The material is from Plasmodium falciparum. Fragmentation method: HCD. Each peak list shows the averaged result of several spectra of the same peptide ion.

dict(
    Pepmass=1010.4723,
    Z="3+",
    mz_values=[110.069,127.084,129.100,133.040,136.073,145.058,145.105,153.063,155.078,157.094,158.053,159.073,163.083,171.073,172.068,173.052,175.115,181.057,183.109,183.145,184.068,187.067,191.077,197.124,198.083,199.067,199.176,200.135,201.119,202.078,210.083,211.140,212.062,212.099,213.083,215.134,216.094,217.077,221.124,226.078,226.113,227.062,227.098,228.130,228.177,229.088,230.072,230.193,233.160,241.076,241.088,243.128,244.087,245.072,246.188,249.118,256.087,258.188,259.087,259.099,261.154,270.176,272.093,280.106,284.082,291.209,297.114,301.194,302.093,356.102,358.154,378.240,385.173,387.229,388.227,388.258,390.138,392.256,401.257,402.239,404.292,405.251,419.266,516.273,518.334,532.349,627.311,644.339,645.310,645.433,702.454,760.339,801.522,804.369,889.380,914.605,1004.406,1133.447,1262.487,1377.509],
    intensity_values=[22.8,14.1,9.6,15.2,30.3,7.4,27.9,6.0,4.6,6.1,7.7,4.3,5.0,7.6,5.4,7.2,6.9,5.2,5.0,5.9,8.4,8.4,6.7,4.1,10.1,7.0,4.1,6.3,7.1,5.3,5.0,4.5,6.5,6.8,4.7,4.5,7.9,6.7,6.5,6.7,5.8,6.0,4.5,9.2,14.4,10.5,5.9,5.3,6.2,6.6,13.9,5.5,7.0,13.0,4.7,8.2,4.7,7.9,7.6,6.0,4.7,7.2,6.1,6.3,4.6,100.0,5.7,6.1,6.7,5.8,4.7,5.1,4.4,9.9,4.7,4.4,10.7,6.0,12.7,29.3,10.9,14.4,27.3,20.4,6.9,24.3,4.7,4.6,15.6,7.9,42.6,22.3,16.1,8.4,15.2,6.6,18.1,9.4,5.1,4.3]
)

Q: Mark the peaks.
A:
291.21 → y1
419.27 → y2
532.35 → y3
645.43 → y4
702.45 → y5
801.52 → y6
914.61 → y7
258.19 → b1
387.23 → b2
516.27 → b3
645.31 → b4
760.34 → b5
889.38 → b6
1004.41 → b7
1133.45 → b8
1262.49 → b9
1377.51 → b10
401.26 → y2-H2O
402.24 → y2-NH3
230.19 → a1
270.18 → internal-LVG
284.08 → internal-EDG-H2O
302.09 → internal-EDG
133.04 → immonium C(cam)
145.11 → cleaved tag
388.23 → b2 iso1

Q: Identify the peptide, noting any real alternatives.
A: (itraq4)-LEEEDEDEEDGESGC(cam)TFLVGLIQK(itraq4)
How sure: confident, 99%

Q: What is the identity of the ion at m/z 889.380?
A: m/z 889.380: b6, the first 6 residues (LEEEDE), charge 1+.

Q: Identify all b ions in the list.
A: b1, b2, b3, b4, b5, b6, b7, b8, b9 and b10.

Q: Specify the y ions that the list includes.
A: y1, y2, y3, y4, y5, y6 and y7.